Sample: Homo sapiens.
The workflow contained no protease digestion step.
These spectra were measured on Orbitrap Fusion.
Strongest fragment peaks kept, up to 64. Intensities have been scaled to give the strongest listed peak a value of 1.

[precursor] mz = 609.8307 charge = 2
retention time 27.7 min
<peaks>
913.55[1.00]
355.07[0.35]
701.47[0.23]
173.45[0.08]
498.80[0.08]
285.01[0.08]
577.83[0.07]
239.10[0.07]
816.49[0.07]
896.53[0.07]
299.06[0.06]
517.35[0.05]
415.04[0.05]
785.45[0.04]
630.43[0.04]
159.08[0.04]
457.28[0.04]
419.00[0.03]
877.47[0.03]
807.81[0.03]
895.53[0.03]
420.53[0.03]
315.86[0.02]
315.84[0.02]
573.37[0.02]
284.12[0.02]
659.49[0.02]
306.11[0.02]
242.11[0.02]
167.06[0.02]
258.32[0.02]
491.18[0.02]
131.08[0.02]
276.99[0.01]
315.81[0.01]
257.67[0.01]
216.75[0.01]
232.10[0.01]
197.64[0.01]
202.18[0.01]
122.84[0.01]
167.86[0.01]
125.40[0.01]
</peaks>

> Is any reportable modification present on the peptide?
Yes, it carries oxidation on M3.

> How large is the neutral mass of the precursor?
First m/z − 1.00728, then × 2: 1217.647 Da.

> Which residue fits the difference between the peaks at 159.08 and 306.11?
The spacing of 147.03 matches methionine (M) with oxidation, whose residue mass is 147.04.

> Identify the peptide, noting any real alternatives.
SAM(ox)PDAIIRTK
Certainty: 99%
Other candidates: n/a

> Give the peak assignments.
{"131.08": "a2", "159.08": "b2", "242.11": "b3-CH4SO", "284.12": "internal PDA", "306.11": "b3", "457.28": "y8++", "517.35": "y4", "577.83": "parent-CH4SO++", "630.43": "y5", "701.47": "y6", "816.49": "y7", "895.53": "y8-H2O", "913.55": "y8"}

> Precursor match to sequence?
The error is +2.5 ppm, given a calculated m/z of 609.8292.

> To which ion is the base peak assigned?
The signal at m/z 913.55 corresponds to y8, namely the last 8 residues (PDAIIRTK), charge 1+.

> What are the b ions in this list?
b2 and b3.